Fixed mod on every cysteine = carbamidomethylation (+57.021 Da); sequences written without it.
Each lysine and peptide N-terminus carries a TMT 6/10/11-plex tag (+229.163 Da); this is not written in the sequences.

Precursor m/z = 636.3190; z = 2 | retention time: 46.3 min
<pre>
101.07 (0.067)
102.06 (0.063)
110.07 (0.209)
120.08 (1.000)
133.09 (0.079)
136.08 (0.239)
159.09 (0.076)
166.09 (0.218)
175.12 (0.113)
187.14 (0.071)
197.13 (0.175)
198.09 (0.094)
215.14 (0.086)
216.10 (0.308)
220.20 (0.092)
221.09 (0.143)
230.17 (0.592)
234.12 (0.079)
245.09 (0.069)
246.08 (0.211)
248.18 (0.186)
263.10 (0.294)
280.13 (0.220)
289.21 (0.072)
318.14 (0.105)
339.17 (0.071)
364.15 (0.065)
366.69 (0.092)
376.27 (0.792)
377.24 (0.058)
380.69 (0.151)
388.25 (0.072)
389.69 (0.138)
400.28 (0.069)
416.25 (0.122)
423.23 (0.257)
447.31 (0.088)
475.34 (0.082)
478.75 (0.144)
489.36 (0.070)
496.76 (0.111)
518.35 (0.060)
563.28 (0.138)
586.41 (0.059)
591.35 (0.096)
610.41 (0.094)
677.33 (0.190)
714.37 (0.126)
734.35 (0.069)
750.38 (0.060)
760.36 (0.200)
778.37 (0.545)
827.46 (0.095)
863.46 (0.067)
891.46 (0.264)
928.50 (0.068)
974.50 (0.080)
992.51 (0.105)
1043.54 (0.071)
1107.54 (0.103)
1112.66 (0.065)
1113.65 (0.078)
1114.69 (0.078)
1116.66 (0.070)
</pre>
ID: WM[Oxidation]GGTLTNF
Confidence: very strong, 99%
Other contenders: none
Modified residues: oxidation on M2
Molecular formula: C55[13C]4H87N12[15N]O16S
Mass error: +1.2 ppm
Explained intensity: 50%
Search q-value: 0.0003
Source protein: Small ribosomal subunit protein uS2 (rpsB, A0A6P1ZKW0)
Stretches of unproven order: none
Peak labels: {"Imm-F": 120.08, "tag ion": 230.17, "b5": 778.37, "int(GGT)": 216.10, "y2-17": 263.10, "b6": 891.46, "y2": 280.13, "y1": 166.09, "b5-18": 760.36, "b4": 677.33, "b2": 563.28, "b5-64": 714.37, "b1": 416.25, "b7": 992.51, "b6-64": 827.46, "int(GGT-18)": 198.09, "b7-18": 974.50, "Imm-W": 159.09, "a1": 388.25, "b7-64": 928.50, "a6": 863.46, "y3-17": 364.15, "a5": 750.38}

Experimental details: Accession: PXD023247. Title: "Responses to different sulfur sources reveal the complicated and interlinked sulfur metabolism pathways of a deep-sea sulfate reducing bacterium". The origin of the sample is Oceanidesulfovibrio marinus. Digest: trypsin. The peptide ions were fragmented by HCD; the mass spectrometer was Q Exactive Plus.